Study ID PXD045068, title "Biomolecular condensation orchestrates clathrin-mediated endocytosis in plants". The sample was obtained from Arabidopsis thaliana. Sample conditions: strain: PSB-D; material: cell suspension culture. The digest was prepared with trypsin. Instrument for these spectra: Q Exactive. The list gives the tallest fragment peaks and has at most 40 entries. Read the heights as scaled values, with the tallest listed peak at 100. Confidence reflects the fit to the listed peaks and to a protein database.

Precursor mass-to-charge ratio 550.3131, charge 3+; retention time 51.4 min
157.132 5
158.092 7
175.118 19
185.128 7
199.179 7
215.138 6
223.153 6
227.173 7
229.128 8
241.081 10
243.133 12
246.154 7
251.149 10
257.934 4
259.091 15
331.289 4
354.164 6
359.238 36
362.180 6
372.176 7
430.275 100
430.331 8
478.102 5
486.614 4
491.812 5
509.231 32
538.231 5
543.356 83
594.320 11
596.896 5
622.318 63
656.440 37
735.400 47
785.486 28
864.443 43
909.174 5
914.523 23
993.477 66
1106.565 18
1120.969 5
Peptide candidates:
- HLEELLEELIAIAR - 0.99
Theoretical neutral mass: 1647.9196 Da | Bond coverage: 11 of 13 | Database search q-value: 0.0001 | Source protein: 2-dehydro-3-deoxyphosphooctonate aldolase 1 (KDSA1, Q9AV97) | Protein's organism: Arabidopsis thaliana | Precursor neutral mass: 1647.917 Da | Order taken from the database: H1-L2
Identified fragments: 157.132 [internal IA-CO]; 158.092 [y1-NH3]; 175.118 [y1]; 185.128 [internal IA]; 199.179 [internal LL-CO]; 215.138 [internal LE-CO]; 223.153 [a2]; 227.173 [internal LL]; 229.128 [y2-NH3]; 241.081 [internal EE-H2O]; 243.133 [internal LE]; 246.154 [y2]; 251.149 [b2]; 259.091 [internal EE]; 354.164 [internal LEE-H2O]; 359.238 [y3]; 362.180 [b3-H2O]; 372.176 [internal LEE]; 430.275 [y4]; 509.231 [b4]; 543.356 [y5]; 594.320 [a5]; 622.318 [b5]; 656.440 [y6]; 735.400 [b6]; 785.486 [y7]; 864.443 [b7]; 914.523 [y8]; 993.477 [b8]; 1106.565 [b9]